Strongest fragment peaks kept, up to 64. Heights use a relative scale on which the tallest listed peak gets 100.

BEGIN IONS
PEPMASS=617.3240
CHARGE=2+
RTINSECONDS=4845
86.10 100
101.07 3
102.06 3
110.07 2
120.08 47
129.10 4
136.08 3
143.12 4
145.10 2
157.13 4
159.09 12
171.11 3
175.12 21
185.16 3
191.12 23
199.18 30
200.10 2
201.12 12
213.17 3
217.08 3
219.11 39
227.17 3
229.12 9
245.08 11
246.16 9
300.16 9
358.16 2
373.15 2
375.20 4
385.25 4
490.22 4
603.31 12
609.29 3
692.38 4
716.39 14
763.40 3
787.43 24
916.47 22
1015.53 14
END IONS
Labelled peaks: 175.12: y1 +R; 246.16: y2 +A; 375.20: y3 +E; 490.22: y4 +D; 603.31: y5 +I; 716.39: y6 +L; 787.43: y7 +A; 916.47: y8 +E; 219.11: b2 +FA; 191.12: a2; 143.12: int AV-CO; 171.11: int AV; 199.18: int LI-CO; 201.12: int VE-CO; 217.08: int DE-CO; 227.17: int LI; 229.12: int VE; 245.08: int DE; 300.16: int AVE; 358.16: int IDE; 86.10: imm. L/I; 102.06: imm. E; 120.08: imm. F
Ranking:
1. FAVEALIDEAR: 0.90
Mods: none; Formula: C55H88N14O18; Calculated monoisotopic mass: 1232.6401 Da; Share of listed intensity explained: 86%; Cleavages seen: 9 of 10; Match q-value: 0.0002; Neutral mass: 1232.633 Da

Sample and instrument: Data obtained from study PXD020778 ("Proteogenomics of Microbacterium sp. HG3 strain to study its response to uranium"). Species sampled: Microbacterium sp. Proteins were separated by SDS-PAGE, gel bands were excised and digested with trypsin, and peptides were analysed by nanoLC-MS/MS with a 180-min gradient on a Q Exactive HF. Sample details: strain: HG3. Enzyme used for proteolysis: trypsin. The mass spectrometer was Q Exactive HF.